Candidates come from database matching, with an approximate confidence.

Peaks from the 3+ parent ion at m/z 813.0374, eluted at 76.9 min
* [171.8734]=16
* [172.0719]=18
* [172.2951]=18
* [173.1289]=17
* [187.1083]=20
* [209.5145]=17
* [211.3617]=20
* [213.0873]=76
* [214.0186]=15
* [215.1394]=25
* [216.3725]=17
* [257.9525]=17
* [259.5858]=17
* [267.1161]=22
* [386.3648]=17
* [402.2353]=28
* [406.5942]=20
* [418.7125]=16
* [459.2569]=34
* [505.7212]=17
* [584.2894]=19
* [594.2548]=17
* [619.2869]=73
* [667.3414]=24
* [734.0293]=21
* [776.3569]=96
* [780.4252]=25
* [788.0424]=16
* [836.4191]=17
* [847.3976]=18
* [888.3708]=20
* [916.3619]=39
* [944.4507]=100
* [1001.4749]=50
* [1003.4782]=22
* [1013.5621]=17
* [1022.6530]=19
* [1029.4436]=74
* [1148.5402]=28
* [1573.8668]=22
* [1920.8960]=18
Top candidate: QMHGDSPYLIM[+15.9949]FGPDIC[+57.0215]GPGTK
Est. probability: 90%
Modified residues: oxidation on M11 and carbamidomethylation on C17 | Error: -0.4 ppm | Share of listed intensity explained: 39% | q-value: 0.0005 | Neutral mass: 2436.090 Da | Order not fixed by the main ion series: Q1-Y8, I10-M11, D15-I16, P19-K22
Interpreted peaks:
y4: 402.2353
y5: 459.2569
y6: 619.2869
y8: 847.3976
y9: 944.4507
y10: 1001.4749
y11: 1148.5402
b8: 916.3619
b9: 1029.4436
a8: 888.3708

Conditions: Digestion protease: trypsin. Instrument = Q Exactive.